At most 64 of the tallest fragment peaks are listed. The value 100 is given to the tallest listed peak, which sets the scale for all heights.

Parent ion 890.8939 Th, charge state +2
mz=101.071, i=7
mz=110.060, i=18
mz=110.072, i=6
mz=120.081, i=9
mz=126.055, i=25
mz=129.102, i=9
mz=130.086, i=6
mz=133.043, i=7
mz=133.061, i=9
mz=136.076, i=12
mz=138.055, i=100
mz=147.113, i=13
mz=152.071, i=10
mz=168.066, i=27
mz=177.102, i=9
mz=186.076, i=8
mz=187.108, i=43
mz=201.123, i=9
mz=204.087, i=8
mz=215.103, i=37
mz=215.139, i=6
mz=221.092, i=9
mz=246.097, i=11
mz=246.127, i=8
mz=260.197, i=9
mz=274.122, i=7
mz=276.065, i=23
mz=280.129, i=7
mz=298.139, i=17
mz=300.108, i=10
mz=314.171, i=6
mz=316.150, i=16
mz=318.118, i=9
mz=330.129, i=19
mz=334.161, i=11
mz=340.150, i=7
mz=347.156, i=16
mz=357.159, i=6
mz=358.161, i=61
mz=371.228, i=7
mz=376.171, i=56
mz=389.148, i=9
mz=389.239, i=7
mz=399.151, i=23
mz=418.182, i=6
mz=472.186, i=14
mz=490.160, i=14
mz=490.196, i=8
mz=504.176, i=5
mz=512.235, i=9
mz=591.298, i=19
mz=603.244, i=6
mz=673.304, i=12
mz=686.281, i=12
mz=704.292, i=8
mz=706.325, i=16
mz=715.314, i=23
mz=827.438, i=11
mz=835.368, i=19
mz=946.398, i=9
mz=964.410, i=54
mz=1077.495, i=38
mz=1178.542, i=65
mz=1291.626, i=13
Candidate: DVDC(+57.02)LTIEEDSDELK, very strong, 99%
Calculated monoisotopic mass: 1779.7720 Da; Error: +0.7 ppm; Intensity explained: 47%; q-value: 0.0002; Order not shown by the fragments: D1-V2, S11-D12
Explained peaks: y1-H2O (129.102), y1-NH3 (130.086), C(cam) immonium (133.043), y1 (147.113), a2 (187.108), b2 (215.103), y2 (260.197), b3 (330.129), internal DEL-H2O (340.150), internal DEL (358.161), y3-H2O (371.228), internal DC(+57.02)L (389.148), y3 (389.239), b4 (490.160), internal DC(+57.02)LT (490.196), y5 (591.298), b5 (603.244), b6-H2O (686.281), b6 (704.292), y6 (706.325), y7 (835.368), y8-H2O (946.398), y8 (964.410), y9 (1077.495), y10 (1178.542), y11 (1291.626)

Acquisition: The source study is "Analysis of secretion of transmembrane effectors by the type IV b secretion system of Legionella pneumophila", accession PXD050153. In terms of species, the sample is from Legionella pneumophila. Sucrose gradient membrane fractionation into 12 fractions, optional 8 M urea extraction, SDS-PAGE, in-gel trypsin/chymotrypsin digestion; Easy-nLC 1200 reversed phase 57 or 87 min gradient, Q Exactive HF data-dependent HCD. Protein cleavage by trypsin. The fragments were produced by HCD.